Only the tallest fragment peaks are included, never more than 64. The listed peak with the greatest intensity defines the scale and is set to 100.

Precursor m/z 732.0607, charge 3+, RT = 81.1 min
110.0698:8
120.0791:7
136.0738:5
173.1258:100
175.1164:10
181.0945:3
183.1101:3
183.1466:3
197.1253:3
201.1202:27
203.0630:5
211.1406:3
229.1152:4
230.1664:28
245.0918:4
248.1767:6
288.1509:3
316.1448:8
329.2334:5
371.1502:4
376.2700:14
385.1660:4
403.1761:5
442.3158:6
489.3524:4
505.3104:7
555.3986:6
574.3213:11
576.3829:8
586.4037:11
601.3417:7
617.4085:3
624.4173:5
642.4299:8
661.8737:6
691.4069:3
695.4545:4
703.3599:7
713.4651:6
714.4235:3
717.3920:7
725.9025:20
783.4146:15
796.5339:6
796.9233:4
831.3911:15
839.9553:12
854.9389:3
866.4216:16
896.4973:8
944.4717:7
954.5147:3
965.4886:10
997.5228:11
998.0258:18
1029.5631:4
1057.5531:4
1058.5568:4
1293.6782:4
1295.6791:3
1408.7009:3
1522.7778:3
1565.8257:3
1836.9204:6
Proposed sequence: TVSDLIDQK[TMT6plex]VYELQASR
Reliability: confident, 99%
Modifications: a TMT 6/10/11-plex tag on K9 | Elemental formula: C93[13C]4H161N24[15N]O32 | Theoretical neutral mass: 2193.1844 Da | Bond coverage: 12 of 16 | Species: Mus musculus | Order not fixed by the main ion series: T1-V2, L13-S16
Matched peaks:
mz,ion
175.1164,y1
574.3213,y5
703.3599,y6
866.4216,y7
965.4886,y8
661.8737,y9(2+)
725.9025,y10(2+)
1565.8257,y11
783.4146,y11(2+)
839.9553,y12(2+)
896.4973,y13(2+)
997.5228,y15(2+)
201.1202,b2
288.1509,b3
403.1761,b4
717.3920,y10-NH3(2+)
183.1101,b2-H2O
385.1660,b4-H2O
173.1258,a2
203.0630,int(SD)
229.1152,int(DL)
316.1448,int(SDL)
601.3417,int(DQK[TMT6plex])
714.4235,int(IDQK[TMT6plex])
136.0738,Imm-Y
230.1664,whole tag
998.0258,y15(2+) M+1

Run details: Organism: Mus musculus. Recorded for this sample: run type: fraction series; material: striatum; mixed conditions: vehicle + L-dopa and sitagliptin + L-dopa; fraction: fraction 01. The sample was digested using trypsin. Precursors were fragmented using HCD; instrument: Orbitrap Exploris 240.